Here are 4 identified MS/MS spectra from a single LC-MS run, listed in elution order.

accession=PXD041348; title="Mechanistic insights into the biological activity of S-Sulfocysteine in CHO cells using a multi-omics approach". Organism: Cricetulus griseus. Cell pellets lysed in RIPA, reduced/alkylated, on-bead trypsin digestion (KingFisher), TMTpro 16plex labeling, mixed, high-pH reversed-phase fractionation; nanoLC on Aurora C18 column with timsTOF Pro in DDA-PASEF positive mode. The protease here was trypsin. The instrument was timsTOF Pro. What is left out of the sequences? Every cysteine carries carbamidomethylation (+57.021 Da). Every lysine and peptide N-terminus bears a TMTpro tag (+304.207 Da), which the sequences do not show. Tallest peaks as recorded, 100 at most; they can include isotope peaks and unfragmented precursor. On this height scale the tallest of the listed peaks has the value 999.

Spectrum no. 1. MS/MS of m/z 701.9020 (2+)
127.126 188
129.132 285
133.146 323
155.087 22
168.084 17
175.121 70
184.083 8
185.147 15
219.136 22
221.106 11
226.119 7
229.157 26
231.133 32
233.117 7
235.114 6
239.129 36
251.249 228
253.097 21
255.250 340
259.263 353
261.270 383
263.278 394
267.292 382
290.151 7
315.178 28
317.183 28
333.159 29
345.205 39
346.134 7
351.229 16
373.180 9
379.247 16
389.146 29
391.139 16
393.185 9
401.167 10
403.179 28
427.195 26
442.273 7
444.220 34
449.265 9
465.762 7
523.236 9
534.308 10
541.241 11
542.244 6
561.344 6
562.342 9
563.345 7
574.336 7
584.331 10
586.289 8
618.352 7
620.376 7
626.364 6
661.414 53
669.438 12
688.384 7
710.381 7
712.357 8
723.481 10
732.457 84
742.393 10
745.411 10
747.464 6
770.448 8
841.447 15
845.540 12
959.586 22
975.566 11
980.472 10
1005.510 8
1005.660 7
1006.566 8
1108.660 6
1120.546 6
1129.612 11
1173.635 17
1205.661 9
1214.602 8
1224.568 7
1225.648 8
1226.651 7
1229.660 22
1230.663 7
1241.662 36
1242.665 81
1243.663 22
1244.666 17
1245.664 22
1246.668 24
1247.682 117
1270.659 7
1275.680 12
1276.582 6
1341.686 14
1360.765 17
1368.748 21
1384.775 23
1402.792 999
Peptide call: GSLVAINPGDR
Probability correct: 90%
Not ruled out: none
Modified residues: only the fixed ones | Measured neutral mass: 1401.789 Da
Assignments: 175.121 [y1], 290.151 [y2], 444.220 [y4], 742.393 [y7], 841.447 [y8], 449.265 [b2], 661.414 [b4], 732.457 [b5], 845.540 [b6], 959.586 [b7], 427.195 [y4-NH3], 541.241 [y5-NH3], 1402.792 [p], 127.126 [reporter ion], 129.132 [reporter ion], 133.146 [reporter ion], 542.244 [y5-NH3 iso1]

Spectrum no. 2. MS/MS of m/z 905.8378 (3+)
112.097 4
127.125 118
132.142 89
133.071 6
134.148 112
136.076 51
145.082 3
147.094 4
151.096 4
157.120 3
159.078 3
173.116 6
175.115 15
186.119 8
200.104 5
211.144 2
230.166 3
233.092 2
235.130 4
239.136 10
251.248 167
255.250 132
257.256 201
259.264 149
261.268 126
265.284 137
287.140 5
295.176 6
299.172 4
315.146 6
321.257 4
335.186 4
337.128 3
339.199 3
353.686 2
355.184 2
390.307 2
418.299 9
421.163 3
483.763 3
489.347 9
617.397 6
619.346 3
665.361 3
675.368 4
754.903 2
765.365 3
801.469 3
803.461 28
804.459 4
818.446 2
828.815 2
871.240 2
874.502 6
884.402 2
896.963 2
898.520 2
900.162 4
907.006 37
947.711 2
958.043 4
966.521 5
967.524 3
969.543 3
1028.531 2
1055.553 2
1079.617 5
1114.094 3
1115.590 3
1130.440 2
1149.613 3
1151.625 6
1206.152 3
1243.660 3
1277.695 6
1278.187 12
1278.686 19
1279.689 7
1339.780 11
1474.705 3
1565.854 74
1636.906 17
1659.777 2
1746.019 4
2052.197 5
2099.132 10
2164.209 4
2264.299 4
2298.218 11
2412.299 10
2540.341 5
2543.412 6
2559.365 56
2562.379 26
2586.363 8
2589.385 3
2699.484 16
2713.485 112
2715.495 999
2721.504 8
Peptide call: LAQGEYIAPEKIENVYNR
Probability correct: 90%
Not ruled out: none
Modified residues: only the fixed ones | Measured neutral mass: 2714.492 Da
Assignments: 1339.780 [y8], 1565.854 [y10], 1636.906 [y11], 2099.132 [y15], 1114.094 [y16(2+)], 2298.218 [y17], 1149.613 [y17(2+)], 418.299 [b1], 617.397 [b3], 803.461 [b5], 966.521 [b6], 1079.617 [b7], 2264.299 [b15], 390.307 [a1], 900.162 [p-NH3(3+)], 2715.495 [p], 136.076 [imm(Y)], 127.125 [reporter ion], 132.142 [reporter ion], 134.148 [reporter ion], 804.459 [b5 iso1], 967.524 [b6 iso1]

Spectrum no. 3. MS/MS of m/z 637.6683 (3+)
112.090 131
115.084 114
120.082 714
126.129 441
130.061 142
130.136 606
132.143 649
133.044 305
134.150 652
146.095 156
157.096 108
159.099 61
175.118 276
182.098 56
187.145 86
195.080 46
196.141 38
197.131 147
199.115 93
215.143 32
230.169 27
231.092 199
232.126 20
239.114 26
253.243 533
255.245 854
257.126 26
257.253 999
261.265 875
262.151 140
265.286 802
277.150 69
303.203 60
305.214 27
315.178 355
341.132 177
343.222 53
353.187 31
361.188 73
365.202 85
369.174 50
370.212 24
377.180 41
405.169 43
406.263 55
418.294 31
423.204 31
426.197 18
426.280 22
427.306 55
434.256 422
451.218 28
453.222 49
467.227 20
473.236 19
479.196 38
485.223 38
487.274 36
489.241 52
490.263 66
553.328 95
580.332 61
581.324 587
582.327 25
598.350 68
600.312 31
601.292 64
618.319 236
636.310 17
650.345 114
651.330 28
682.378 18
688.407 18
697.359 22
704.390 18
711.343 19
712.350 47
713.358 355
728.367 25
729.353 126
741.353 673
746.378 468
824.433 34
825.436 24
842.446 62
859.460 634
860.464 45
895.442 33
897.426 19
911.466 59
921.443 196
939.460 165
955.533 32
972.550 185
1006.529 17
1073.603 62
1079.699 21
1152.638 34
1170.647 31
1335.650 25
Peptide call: EFCPTILQQLDSR
Probability correct: 99%
Not ruled out: none
Modified residues: only the fixed ones | Measured neutral mass: 1909.983 Da
Assignments: 175.118 [y1], 262.151 [y2], 377.180 [y3], 490.263 [y4], 618.319 [y5], 746.378 [y6], 859.460 [y7], 972.550 [y8], 1073.603 [y9], 1170.647 [y10], 434.256 [b1], 581.324 [b2], 741.353 [b3], 939.460 [b5], 473.236 [y4-NH3], 600.312 [y5-H2O], 601.292 [y5-NH3], 728.367 [y6-H2O], 729.353 [y6-NH3], 842.446 [y7-NH3], 955.533 [y8-NH3], 1152.638 [y10-H2O], 921.443 [b5-H2O], 406.263 [a1], 553.328 [a2], 713.358 [a3], 911.466 [a5], 257.126 [int QQ], 120.082 [imm(F)], 133.044 [imm(C(cam))], 305.214 [tag ion], 126.129 [reporter ion], 130.136 [reporter ion], 132.143 [reporter ion], 134.150 [reporter ion], 582.327 [b2 iso1], 860.464 [y7 iso1]

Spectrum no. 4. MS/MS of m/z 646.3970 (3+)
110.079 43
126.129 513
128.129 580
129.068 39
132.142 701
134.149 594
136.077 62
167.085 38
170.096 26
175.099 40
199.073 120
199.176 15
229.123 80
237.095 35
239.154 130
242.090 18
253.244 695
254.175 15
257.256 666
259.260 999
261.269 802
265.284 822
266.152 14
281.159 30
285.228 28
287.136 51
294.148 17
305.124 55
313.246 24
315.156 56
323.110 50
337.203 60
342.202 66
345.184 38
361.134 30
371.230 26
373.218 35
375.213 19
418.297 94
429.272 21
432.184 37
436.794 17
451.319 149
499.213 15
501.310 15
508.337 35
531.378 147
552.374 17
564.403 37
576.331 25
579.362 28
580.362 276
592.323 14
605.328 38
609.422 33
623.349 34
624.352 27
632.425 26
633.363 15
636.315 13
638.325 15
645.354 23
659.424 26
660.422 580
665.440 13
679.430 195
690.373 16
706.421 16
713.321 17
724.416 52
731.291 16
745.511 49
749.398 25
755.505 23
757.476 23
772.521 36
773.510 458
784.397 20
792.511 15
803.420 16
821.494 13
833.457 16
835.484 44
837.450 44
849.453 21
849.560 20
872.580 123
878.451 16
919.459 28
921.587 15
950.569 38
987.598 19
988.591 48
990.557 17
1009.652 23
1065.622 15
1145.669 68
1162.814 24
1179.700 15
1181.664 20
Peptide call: LIELVDTGLVEK
Probability correct: 99%
Not ruled out: none
Modified residues: only the fixed ones | Measured neutral mass: 1936.169 Da
Assignments: 451.319 [y1], 580.362 [y2], 679.430 [y3], 792.511 [y4], 950.569 [y6], 1065.622 [y7], 418.297 [b1], 531.378 [b2], 660.422 [b3], 773.510 [b4], 872.580 [b5], 987.598 [b6], 1145.669 [b8], 755.505 [b4-H2O], 632.425 [a3], 745.511 [a4], 342.202 [int ELV], 371.230 [int TGLV], 126.129 [reporter ion], 128.129 [reporter ion], 132.142 [reporter ion], 134.149 [reporter ion]